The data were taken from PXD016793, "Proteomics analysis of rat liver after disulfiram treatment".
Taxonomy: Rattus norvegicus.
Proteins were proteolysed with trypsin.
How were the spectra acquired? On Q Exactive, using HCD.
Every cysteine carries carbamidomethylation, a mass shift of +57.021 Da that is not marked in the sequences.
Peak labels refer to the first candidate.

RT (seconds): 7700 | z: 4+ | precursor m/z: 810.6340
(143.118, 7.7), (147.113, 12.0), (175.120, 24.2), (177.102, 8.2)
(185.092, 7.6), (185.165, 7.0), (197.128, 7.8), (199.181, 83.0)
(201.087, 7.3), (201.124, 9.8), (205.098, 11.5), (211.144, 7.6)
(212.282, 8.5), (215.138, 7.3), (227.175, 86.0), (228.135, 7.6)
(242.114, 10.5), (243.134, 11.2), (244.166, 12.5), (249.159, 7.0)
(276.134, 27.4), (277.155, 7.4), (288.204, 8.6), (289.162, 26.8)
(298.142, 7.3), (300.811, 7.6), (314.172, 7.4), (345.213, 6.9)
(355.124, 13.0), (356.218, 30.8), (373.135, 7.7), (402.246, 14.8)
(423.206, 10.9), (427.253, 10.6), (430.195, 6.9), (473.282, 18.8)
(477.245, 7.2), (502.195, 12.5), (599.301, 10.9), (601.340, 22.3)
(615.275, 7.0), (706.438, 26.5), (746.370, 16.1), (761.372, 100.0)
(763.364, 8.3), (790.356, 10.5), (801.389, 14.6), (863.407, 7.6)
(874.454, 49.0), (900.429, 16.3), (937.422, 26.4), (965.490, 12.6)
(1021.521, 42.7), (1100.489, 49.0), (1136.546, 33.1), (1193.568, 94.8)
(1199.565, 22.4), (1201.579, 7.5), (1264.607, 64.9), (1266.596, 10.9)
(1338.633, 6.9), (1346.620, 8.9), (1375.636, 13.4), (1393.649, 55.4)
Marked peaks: 175.12 y1, 249.16 a2, 277.16 b2, 900.43 y8, 965.49 y19(2+), 1201.58 y11, 1338.63 y12
Plausible peptides:
- IYAEDPDNNFMPGAGPLVHLSTPPPDMSTR [0.60]
Measured neutral mass: 3238.507 Da
Further peaks fit a co-eluting peptide: LLEAGDFICQALNR (2+, m/z 810.42): 227.18 b2, 289.16 y2, 356.22 b3, 402.25 y3, 427.25 b4, 473.28 y4, 599.30 b6, 601.34 y5, 746.37 b7, 761.37 y6, 874.45 y7, 1021.52 y8, 1136.55 y9, 1193.57 y10, 1264.61 y11, 1393.65 y12